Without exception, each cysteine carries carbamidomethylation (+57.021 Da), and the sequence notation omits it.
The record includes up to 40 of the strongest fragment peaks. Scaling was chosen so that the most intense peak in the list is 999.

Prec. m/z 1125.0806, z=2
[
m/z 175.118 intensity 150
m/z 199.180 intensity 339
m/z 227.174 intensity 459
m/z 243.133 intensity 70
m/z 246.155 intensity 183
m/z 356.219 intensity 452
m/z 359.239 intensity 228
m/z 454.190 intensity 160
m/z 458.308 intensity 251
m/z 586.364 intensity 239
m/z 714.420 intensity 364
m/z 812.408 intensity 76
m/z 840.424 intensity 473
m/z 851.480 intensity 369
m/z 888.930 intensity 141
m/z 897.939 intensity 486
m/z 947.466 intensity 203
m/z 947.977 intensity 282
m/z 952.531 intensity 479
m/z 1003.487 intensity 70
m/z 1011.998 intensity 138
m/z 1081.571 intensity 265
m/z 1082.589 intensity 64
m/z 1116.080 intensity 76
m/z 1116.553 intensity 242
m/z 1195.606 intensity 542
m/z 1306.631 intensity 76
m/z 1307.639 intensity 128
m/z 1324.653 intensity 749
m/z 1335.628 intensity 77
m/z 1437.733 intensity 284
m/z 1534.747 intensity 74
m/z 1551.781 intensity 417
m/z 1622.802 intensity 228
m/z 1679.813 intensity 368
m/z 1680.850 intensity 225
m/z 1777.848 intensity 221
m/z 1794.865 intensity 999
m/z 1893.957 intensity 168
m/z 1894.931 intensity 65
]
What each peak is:
y(1): 175.12
y(2): 246.16
y(3): 359.24
y(4): 458.31
y(5): 586.36
y(6): 714.42
y(7): 851.48
y(8): 952.53
y(9): 1081.57
y(10): 1195.61
y(11): 1324.65
y(12): 1437.73
y(13): 1551.78
y(14): 1622.80
y(15): 1679.81
y(15)²⁺: 840.42
y(16): 1794.87
y(16)²⁺: 897.94
y(17): 1893.96
y(17)²⁺: 947.47
y(18)²⁺: 1012.00
b(2): 227.17
b(3): 356.22
b(8): 812.41
y(11)-H2O: 1306.63
y(11)-NH3: 1307.64
y(13)-NH3: 1534.75
y(16)-NH3: 1777.85
y(16)-H2O²⁺: 888.93
y(18)-NH3²⁺: 1003.49
a(2): 199.18
precursor-H2O²⁺: 1116.08
precursor-NH3²⁺: 1116.55
internal-LE: 243.13
Proposed sequence: ILEVN(+0.98)GANIENETHQQVIAR
Estimated probability: 99%
Elemental formula: C95H157N29O34
Matched intensity: 92%
Cleavages seen: 18 of 19
Protein: SLC9A3R1 (MEDL_3036, A0A8S3PUB7)
Protein positions: 244-263
Observed mass: 2248.147 Da
Residues the ladder does not order: none

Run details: Source organism: Mytilus edulis. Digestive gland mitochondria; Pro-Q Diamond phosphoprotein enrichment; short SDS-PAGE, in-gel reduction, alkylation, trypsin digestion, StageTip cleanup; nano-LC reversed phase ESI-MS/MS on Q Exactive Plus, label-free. Sample conditions: material: digestive gland mitochondria; extract: phosphoprotein enrichment; treatment: hypoxia-reoxygenation (10 min anoxia, 15 min reoxygenation). Enzyme: trypsin.